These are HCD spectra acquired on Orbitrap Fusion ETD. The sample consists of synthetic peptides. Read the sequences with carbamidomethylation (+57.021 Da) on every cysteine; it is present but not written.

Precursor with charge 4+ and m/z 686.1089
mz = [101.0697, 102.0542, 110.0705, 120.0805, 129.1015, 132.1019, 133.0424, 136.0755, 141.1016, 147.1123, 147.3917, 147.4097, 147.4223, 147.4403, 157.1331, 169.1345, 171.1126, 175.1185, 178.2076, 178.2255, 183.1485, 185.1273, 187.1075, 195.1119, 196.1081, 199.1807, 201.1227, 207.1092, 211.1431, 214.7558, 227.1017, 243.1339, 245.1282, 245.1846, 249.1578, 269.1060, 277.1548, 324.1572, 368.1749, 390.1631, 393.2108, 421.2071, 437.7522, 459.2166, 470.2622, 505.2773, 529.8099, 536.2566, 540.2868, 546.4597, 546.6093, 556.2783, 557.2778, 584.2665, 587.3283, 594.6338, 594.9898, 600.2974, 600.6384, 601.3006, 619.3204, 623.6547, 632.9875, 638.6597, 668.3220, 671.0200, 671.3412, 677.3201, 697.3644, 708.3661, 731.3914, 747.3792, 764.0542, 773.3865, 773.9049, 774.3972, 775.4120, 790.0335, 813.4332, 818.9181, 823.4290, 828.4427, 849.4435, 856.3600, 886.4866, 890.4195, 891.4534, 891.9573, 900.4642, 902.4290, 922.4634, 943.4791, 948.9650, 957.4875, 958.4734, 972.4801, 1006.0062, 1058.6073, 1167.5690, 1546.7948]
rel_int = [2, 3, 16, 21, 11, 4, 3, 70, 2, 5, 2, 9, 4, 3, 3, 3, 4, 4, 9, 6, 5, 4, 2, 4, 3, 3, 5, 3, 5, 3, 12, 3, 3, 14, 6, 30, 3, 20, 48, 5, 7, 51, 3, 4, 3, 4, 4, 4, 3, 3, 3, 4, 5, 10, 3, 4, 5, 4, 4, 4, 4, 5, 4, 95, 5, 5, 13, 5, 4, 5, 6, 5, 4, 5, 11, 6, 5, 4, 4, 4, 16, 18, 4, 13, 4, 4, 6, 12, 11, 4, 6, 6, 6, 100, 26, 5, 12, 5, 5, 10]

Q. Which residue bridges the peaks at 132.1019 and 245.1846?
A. The gap amounts to 113.0827; the matching residue is leucine or isoleucine (L/I) at residue mass 113.0841.

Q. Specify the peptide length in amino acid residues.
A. The peptide has 25 residues.

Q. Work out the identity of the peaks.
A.
y(1) +L	132.10
y(2) +L	245.18
y(6)	731.39
y(7) +P	828.44
b(2) +MH	269.11
b(3) +V	368.17
b(5) +PA	536.26
b(8)++ +PKL	437.75
b(10) +AL	1058.61
b(10)++	529.81
b(15)++	775.41
b(16)++ +S	818.92
b(17)++ +Y	900.46
b(17)+++	600.64
b(18)++ +N	957.49
b(18)+++	638.66
b(19)++ +P	1006.01
b(19)+++	671.02
b(22)++ +PPE	1167.57
y(16)-NH3++	890.42
b(17)-H2O++	891.45
b(17)-NH3++	891.96
b(18)-NH3++	948.97
internal LA-CO	157.13
internal LP-CO	183.15
internal LA	185.13
internal PP	195.11
internal LP	211.14
internal PE	227.10
internal YL-CO	249.16
internal YL	277.15
internal PPE	324.16
internal PEY	390.16
internal PPPE	421.21
internal PPPEY	584.27
internal PPEYL	600.30
E immonium	102.05
H immonium	110.07
Y immonium	136.08

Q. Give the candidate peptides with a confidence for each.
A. MHVPAPKLALPGHAESYNPPPEYLL (0.99)

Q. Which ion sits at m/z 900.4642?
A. m/z 900.4642 = b(17)++; the first 17 residues (MHVPAPKLALPGHAESY), charge 2+.